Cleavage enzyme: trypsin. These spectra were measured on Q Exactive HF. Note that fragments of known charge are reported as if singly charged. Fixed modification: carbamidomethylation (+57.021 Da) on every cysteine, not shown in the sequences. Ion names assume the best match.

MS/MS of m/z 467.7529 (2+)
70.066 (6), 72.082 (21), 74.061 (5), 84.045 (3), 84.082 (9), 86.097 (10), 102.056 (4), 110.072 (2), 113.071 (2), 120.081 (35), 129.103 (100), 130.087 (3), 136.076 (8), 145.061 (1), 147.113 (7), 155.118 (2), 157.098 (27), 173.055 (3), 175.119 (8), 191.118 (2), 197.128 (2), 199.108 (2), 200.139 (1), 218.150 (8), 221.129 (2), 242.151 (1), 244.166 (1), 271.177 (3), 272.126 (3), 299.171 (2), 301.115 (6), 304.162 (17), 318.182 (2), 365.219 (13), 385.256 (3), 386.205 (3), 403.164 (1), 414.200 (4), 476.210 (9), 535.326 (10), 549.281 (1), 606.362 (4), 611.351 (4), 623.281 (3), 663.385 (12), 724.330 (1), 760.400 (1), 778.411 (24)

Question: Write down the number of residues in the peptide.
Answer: 10 residues long.

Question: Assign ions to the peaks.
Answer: 147.113 y1, 218.150 y2, 365.219 y3, 535.326 y5, 606.362 y6, 663.385 y7, 778.411 y8, 157.098 b2, 272.126 b3, 130.087 y1-17, 200.139 y2-18, 760.400 y8-18, 129.103 a2, 145.061 internal-DG-28, 173.055 internal-DG, 242.151 internal-AGL, 299.171 internal-GAGL, 301.115 internal-DGAG, 318.182 internal-GLF, 72.082 imm V, 84.082 imm K-17, 86.097 imm L/I, 120.081 imm F

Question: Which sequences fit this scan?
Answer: GVDGAGLFAK - firm, 99%

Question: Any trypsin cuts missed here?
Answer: No, none.

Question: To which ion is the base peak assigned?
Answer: m/z 129.103 is a2: the first 2 residues (GV), charge 1+, minus CO.

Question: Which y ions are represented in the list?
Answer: y1, y2, y3, y5, y6, y7 and y8.

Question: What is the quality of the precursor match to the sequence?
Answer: The m/z should be 467.7533 in theory, so the error is -0.8 ppm.